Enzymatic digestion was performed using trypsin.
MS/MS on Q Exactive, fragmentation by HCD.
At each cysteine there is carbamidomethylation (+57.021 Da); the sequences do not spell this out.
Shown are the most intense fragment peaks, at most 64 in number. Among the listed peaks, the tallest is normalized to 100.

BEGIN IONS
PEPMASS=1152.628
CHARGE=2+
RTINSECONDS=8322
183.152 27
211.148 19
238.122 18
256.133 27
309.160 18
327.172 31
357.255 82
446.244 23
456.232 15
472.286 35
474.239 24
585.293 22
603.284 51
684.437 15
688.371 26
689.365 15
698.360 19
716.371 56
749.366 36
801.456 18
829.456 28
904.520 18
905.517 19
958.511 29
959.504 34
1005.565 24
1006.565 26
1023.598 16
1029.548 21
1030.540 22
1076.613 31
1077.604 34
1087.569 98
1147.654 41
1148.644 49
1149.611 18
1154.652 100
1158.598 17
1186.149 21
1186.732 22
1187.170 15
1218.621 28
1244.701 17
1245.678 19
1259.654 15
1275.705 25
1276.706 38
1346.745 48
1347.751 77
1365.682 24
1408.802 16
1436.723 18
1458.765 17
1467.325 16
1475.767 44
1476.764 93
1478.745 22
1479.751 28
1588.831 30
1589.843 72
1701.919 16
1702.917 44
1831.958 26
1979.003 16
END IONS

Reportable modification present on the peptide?
Modifications to report: none.

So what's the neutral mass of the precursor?
It is 2303.241 Da, since (m/z − 1.00728) × 2 gives that value.

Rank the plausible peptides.
* PGTAFELLEAQAATGYVIDPIK (0.99)

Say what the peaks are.
357.26 [y3]; 472.29 [y4]; 684.44 [y6]; 904.52 [y8]; 1005.57 [y9]; 1076.61 [y10]; 1147.65 [y11]; 1275.71 [y12]; 1346.75 [y13]; 1475.77 [y14]; 256.13 [b3]; 327.17 [b4]; 474.24 [b5]; 603.28 [b6]; 716.37 [b7]; 829.46 [b8]; 958.51 [b9]; 1029.55 [b10]; 1458.77 [y14-NH3]; 238.12 [b3-H2O]; 309.16 [b4-H2O]; 456.23 [b5-H2O]; 698.36 [b7-H2O]; 446.24 [a5]; 688.37 [a7]; 801.46 [a8]; 905.52 [y8 isotope]; 1006.57 [y9 isotope]; 1276.71 [y12 isotope]; 1347.75 [y13 isotope]

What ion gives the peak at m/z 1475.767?
m/z 1475.767 is y14: the last 14 residues (EAQAATGYVIDPIK), charge 1+.